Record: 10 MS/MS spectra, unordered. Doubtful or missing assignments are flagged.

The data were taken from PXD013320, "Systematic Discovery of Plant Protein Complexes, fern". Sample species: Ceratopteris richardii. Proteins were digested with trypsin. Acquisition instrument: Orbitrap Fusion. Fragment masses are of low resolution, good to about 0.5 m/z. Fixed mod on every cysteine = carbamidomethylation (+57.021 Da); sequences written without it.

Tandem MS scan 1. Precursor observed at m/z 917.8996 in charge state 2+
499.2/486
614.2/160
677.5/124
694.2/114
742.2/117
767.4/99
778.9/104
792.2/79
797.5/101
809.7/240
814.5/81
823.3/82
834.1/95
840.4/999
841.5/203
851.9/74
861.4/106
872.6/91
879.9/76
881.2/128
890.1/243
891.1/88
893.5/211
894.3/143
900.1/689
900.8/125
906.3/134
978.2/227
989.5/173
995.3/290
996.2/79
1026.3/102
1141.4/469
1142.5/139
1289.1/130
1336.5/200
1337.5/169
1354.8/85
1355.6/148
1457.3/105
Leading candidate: MGYENVDDAPEDPVQR
Chance of being right: 99%
Fragment assignments:
499.2/486 (y4+)
614.2/160 (y5+)
677.5/124 (?)
694.2/114 (b6+)
742.2/117 (y13++)
767.4/99 (?)
778.9/104 (?)
792.2/79 (b7-NH3+)
797.5/101 (?)
809.7/240 (?)
814.5/81 (?)
823.3/82 (?)
834.1/95 (?)
840.4/999 (y7+)
841.5/203 (y7+ M+1)
851.9/74 (?)
861.4/106 (?)
872.6/91 (?)
879.9/76 (?)
881.2/128 (?)
890.1/243 (?)
891.1/88 (?)
893.5/211 (y8-H2O+)
894.3/143 (?)
900.1/689 (?)
900.8/125 (?)
906.3/134 (b8-H2O+)
978.2/227 (?)
989.5/173 (?)
995.3/290 (b9+)
996.2/79 (b9+ M+1)
1026.3/102 (y9+)
1141.4/469 (y10+)
1142.5/139 (y10+ M+1)
1289.1/130 (?)
1336.5/200 (b12+)
1337.5/169 (b12+ M+1)
1354.8/85 (?)
1355.6/148 (?)
1457.3/105 (?)

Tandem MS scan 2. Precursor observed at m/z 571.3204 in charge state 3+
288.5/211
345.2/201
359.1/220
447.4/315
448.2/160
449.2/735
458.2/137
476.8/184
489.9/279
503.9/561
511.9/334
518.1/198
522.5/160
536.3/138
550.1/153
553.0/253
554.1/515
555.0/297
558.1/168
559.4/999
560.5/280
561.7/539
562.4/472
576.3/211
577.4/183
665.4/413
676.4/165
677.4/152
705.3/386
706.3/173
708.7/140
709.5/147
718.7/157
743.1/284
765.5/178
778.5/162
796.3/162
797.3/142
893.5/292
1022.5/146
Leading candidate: LLIHSLTDLEPNAFK as its M+1 isotope
Chance of being right: 99%
Fragment assignments:
288.5/211 (?)
345.2/201 (?)
359.1/220 (?)
447.4/315 (b8++)
448.2/160 (?)
449.2/735 (?)
458.2/137 (y12+++ or y8-H2O++)
476.8/184 (?)
489.9/279 (?)
503.9/561 (b9++)
511.9/334 (?)
518.1/198 (y9++)
522.5/160 (?)
536.3/138 (a5+)
550.1/153 (?)
553.0/253 (?)
554.1/515 (?)
555.0/297 (?)
558.1/168 (?)
559.4/999 (b10-H2O++ or y5-NH3+)
560.5/280 (?)
561.7/539 (?)
562.4/472 (?)
576.3/211 (y5+)
577.4/183 (?)
665.4/413 (?)
676.4/165 (?)
677.4/152 (?)
705.3/386 (y6+)
706.3/173 (y6+ M+1)
708.7/140 (?)
709.5/147 (b13++)
718.7/157 (?)
743.1/284 (y13++)
765.5/178 (?)
778.5/162 (b7+)
796.3/162 (?)
797.3/142 (?)
893.5/292 (b8+)
1022.5/146 (?)

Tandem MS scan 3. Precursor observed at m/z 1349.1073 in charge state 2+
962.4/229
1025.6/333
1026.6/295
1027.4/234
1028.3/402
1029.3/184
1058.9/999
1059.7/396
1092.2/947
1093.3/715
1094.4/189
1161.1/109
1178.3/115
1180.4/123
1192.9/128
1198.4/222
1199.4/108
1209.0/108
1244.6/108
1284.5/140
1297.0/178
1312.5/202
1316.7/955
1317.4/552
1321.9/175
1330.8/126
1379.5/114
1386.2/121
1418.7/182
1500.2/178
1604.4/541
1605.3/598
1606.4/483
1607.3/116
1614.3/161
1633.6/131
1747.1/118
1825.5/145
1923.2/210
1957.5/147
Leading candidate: GPASGPLPPPPDDQYDPSWSM[+15.9949]NQAR as its M+1 isotope
Chance of being right: 55%
Fragment assignments:
962.4/229 (?)
1025.6/333 (?)
1026.6/295 (?)
1027.4/234 (?)
1028.3/402 (?)
1029.3/184 (?)
1058.9/999 (y18++)
1059.7/396 (?)
1092.2/947 (y9+)
1093.3/715 (y9+ M+1)
1094.4/189 (?)
1161.1/109 (?)
1178.3/115 (?)
1180.4/123 (b13-H2O+)
1192.9/128 (?)
1198.4/222 (b13+)
1199.4/108 (b13+ M+1)
1209.0/108 (?)
1244.6/108 (?)
1284.5/140 (?)
1297.0/178 (?)
1312.5/202 (?)
1316.7/955 (?)
1317.4/552 (?)
1321.9/175 (?)
1330.8/126 (?)
1379.5/114 (?)
1386.2/121 (?)
1418.7/182 (?)
1500.2/178 (?)
1604.4/541 (b16+)
1605.3/598 (b16+ M+1)
1606.4/483 (?)
1607.3/116 (?)
1614.3/161 (?)
1633.6/131 (?)
1747.1/118 (?)
1825.5/145 (y15+)
1923.2/210 (?)
1957.5/147 (?)

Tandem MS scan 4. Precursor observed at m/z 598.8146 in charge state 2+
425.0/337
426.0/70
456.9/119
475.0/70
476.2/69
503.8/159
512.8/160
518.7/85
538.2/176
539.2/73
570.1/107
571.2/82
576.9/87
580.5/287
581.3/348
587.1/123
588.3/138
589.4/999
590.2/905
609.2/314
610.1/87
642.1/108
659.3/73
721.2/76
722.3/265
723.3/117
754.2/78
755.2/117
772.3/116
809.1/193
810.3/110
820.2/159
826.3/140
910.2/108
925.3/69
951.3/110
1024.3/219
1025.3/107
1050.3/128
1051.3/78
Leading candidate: TANTSLAIYSR
Chance of being right: 99%
Fragment assignments:
425.0/337 (y3+)
426.0/70 (y3+ M+1)
456.9/119 (?)
475.0/70 (b5+)
476.2/69 (?)
503.8/159 (?)
512.8/160 (y9++)
518.7/85 (?)
538.2/176 (y4+)
539.2/73 (?)
570.1/107 (b6-H2O+)
571.2/82 (?)
576.9/87 (?)
580.5/287 (?)
581.3/348 (?)
587.1/123 (?)
588.3/138 (b6+)
589.4/999 (precursor-H2O++)
590.2/905 (?)
609.2/314 (y5+)
610.1/87 (y5+ M+1)
642.1/108 (b7-NH3+)
659.3/73 (b7+)
721.2/76 (?)
722.3/265 (y6+)
723.3/117 (y6+ M+1)
754.2/78 (b8-H2O+)
755.2/117 (b8-NH3+)
772.3/116 (b8+)
809.1/193 (?)
810.3/110 (?)
820.2/159 (?)
826.3/140 (?)
910.2/108 (y8+)
925.3/69 (?)
951.3/110 (?)
1024.3/219 (y9+)
1025.3/107 (y9+ M+1)
1050.3/128 (?)
1051.3/78 (?)

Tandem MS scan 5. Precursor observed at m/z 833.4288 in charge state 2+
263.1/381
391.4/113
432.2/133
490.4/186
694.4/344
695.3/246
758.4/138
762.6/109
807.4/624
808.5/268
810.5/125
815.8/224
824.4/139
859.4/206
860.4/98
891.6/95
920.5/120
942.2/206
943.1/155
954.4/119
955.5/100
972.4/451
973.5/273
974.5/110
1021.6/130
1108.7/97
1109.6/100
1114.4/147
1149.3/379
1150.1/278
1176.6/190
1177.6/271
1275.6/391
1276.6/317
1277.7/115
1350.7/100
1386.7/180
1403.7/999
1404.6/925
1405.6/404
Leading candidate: SEVGNASTILGFVGAPF
Chance of being right: 99%
Fragment assignments:
263.1/381 (y2+)
391.4/113 (y4+)
432.2/133 (?)
490.4/186 (y5+)
694.4/344 (y7+)
695.3/246 (?)
758.4/138 (?)
762.6/109 (?)
807.4/624 (y8+)
808.5/268 (y8+ M+1)
810.5/125 (?)
815.8/224 (?)
824.4/139 (precursor-H2O++)
859.4/206 (b9+)
860.4/98 (b9+ M+1)
891.6/95 (?)
920.5/120 (y9+)
942.2/206 (?)
943.1/155 (?)
954.4/119 (?)
955.5/100 (?)
972.4/451 (b10+)
973.5/273 (b10+ M+1)
974.5/110 (?)
1021.6/130 (y10+)
1108.7/97 (y11+)
1109.6/100 (?)
1114.4/147 (?)
1149.3/379 (?)
1150.1/278 (?)
1176.6/190 (b12+)
1177.6/271 (?)
1275.6/391 (b13+)
1276.6/317 (b13+ M+1)
1277.7/115 (?)
1350.7/100 (y14+)
1386.7/180 (b15-NH3+)
1403.7/999 (b15+)
1404.6/925 (b15+ M+1)
1405.6/404 (?)

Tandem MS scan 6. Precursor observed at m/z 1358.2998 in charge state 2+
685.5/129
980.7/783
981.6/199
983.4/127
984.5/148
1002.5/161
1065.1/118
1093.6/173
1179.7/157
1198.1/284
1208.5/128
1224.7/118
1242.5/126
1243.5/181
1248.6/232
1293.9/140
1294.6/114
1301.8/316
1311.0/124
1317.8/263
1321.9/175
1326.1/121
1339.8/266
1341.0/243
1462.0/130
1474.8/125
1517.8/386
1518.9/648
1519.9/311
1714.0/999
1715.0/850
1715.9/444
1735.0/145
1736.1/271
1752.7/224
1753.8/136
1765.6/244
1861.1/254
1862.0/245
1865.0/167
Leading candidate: IVLELGQTFPVPVEVLPQAISPVLR as its M+1 isotope
Chance of being right: 90%
Fragment assignments:
685.5/129 (?)
980.7/783 (y9+)
981.6/199 (y9+ M+1)
983.4/127 (b9-H2O+)
984.5/148 (b9-NH3+)
1002.5/161 (?)
1065.1/118 (y20-H2O++)
1093.6/173 (y10+)
1179.7/157 (b11-H2O+)
1198.1/284 (?)
1208.5/128 (?)
1224.7/118 (?)
1242.5/126 (?)
1243.5/181 (?)
1248.6/232 (?)
1293.9/140 (?)
1294.6/114 (b12+)
1301.8/316 (?)
1311.0/124 (?)
1317.8/263 (?)
1321.9/175 (y12+)
1326.1/121 (?)
1339.8/266 (?)
1341.0/243 (?)
1462.0/130 (?)
1474.8/125 (?)
1517.8/386 (y14+)
1518.9/648 (?)
1519.9/311 (?)
1714.0/999 (y16+)
1715.0/850 (y16+ M+1)
1715.9/444 (?)
1735.0/145 (b16+)
1736.1/271 (?)
1752.7/224 (?)
1753.8/136 (?)
1765.6/244 (?)
1861.1/254 (y17+)
1862.0/245 (y17+ M+1)
1865.0/167 (?)

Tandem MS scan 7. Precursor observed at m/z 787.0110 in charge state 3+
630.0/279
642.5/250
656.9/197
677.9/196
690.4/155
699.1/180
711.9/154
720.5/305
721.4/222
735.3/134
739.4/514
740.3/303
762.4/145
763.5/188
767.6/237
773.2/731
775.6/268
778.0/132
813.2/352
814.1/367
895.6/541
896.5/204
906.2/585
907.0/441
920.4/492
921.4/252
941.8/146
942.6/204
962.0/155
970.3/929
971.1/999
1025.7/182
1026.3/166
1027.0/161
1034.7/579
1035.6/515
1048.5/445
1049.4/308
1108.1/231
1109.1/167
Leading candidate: SGFEGAWTENPLQFDNSYFK with a sodium ion in place of a proton (+21.982 Da) (unlocalised)
Chance of being right: 90%
Fragment assignments:
630.0/279 (y10++)
642.5/250 (?)
656.9/197 (?)
677.9/196 (?)
690.4/155 (?)
699.1/180 (?)
711.9/154 (?)
720.5/305 (b13++)
721.4/222 (?)
735.3/134 (b7+)
739.4/514 (?)
740.3/303 (?)
762.4/145 (y12++)
763.5/188 (?)
767.6/237 (?)
773.2/731 (y6+)
775.6/268 (?)
778.0/132 (?)
813.2/352 (y13++)
814.1/367 (?)
895.6/541 (?)
896.5/204 (?)
906.2/585 (y14++)
907.0/441 (?)
920.4/492 (y7+)
921.4/252 (y7+ M+1)
941.8/146 (y15++)
942.6/204 (?)
962.0/155 (?)
970.3/929 (y16++)
971.1/999 (?)
1025.7/182 (?)
1026.3/166 (?)
1027.0/161 (?)
1034.7/579 (y17++)
1035.6/515 (?)
1048.5/445 (y8+)
1049.4/308 (y8+ M+1)
1108.1/231 (y18++)
1109.1/167 (?)

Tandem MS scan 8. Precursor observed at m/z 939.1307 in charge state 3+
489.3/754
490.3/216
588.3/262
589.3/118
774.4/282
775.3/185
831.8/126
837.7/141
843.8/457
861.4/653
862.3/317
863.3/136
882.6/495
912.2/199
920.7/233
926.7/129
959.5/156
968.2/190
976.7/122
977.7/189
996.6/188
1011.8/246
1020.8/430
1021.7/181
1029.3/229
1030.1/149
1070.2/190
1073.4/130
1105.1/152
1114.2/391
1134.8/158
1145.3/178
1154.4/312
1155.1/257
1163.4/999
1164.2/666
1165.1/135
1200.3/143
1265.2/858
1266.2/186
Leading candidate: EGVPNFIPVHLFDEGSTISWVPCGR as its M+2 isotope
Chance of being right: 70%
Alternative assignments: EGVPN[+0.9840]FIPVHLFDEGSTISWVPCGR as its M+1 isotope (20%)
Fragment assignments, taking the likeliest candidate:
489.3/754 (y4+)
490.3/216 (y4+ M+1)
588.3/262 (y5+)
589.3/118 (y5+ M+1)
774.4/282 (y6+)
775.3/185 (?)
831.8/126 (?)
837.7/141 (?)
843.8/457 (y22+++)
861.4/653 (y7+)
862.3/317 (y7+ M+1)
863.3/136 (?)
882.6/495 (?)
912.2/199 (?)
920.7/233 (b17++)
926.7/129 (?)
959.5/156 (?)
968.2/190 (b18-H2O++)
976.7/122 (?)
977.7/189 (?)
996.6/188 (?)
1011.8/246 (?)
1020.8/430 (b19++)
1021.7/181 (?)
1029.3/229 (y18++)
1030.1/149 (?)
1070.2/190 (?)
1073.4/130 (?)
1105.1/152 (?)
1114.2/391 (?)
1134.8/158 (?)
1145.3/178 (?)
1154.4/312 (b21-H2O++)
1155.1/257 (?)
1163.4/999 (b21++)
1164.2/666 (?)
1165.1/135 (?)
1200.3/143 (?)
1265.2/858 (?)
1266.2/186 (?)

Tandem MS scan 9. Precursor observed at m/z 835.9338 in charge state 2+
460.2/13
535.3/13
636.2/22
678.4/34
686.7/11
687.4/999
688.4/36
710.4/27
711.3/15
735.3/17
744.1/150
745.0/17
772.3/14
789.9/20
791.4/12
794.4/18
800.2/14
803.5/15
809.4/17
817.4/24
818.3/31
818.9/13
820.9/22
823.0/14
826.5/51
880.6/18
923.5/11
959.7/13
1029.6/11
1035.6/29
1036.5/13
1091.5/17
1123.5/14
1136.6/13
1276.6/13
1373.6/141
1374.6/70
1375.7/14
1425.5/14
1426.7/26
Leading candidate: AIIPGQDIQVTTDN[+0.9840]GK
Chance of being right: 90%
Fragment assignments:
460.2/13 (?)
535.3/13 (?)
636.2/22 (y6+)
678.4/34 (?)
686.7/11 (?)
687.4/999 (y13++)
688.4/36 (?)
710.4/27 (?)
711.3/15 (?)
735.3/17 (y7+)
744.1/150 (y14++)
745.0/17 (?)
772.3/14 (?)
789.9/20 (?)
791.4/12 (?)
794.4/18 (?)
800.2/14 (?)
803.5/15 (?)
809.4/17 (?)
817.4/24 (?)
818.3/31 (?)
818.9/13 (?)
820.9/22 (?)
823.0/14 (?)
826.5/51 (?)
880.6/18 (?)
923.5/11 (?)
959.7/13 (?)
1029.6/11 (?)
1035.6/29 (b10+)
1036.5/13 (b10+ M+1)
1091.5/17 (?)
1123.5/14 (?)
1136.6/13 (b11+)
1276.6/13 (?)
1373.6/141 (y13+)
1374.6/70 (y13+ M+1)
1375.7/14 (?)
1425.5/14 (?)
1426.7/26 (?)

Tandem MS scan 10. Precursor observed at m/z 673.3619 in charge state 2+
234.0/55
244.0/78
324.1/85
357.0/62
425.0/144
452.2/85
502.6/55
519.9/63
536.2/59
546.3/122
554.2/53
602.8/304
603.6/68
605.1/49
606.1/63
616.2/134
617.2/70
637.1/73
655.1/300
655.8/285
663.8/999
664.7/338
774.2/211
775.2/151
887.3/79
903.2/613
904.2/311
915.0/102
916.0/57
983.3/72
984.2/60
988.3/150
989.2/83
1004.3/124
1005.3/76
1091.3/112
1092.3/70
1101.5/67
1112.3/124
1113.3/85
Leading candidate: Q[+0.9840]DITITGASTLPK
Chance of being right: 75%
Fragment assignments:
234.0/55 (?)
244.0/78 (y2+)
324.1/85 (?)
357.0/62 (y3+)
425.0/144 (?)
452.2/85 (?)
502.6/55 (?)
519.9/63 (?)
536.2/59 (?)
546.3/122 (?)
554.2/53 (b5-H2O+)
602.8/304 (?)
603.6/68 (?)
605.1/49 (?)
606.1/63 (?)
616.2/134 (y6+)
617.2/70 (y6+ M+1)
637.1/73 (?)
655.1/300 (b6-H2O+)
655.8/285 (?)
663.8/999 (?)
664.7/338 (?)
774.2/211 (y8+)
775.2/151 (?)
887.3/79 (y9+)
903.2/613 (?)
904.2/311 (?)
915.0/102 (?)
916.0/57 (?)
983.3/72 (?)
984.2/60 (?)
988.3/150 (y10+)
989.2/83 (?)
1004.3/124 (?)
1005.3/76 (?)
1091.3/112 (?)
1092.3/70 (?)
1101.5/67 (y11+)
1112.3/124 (?)
1113.3/85 (?)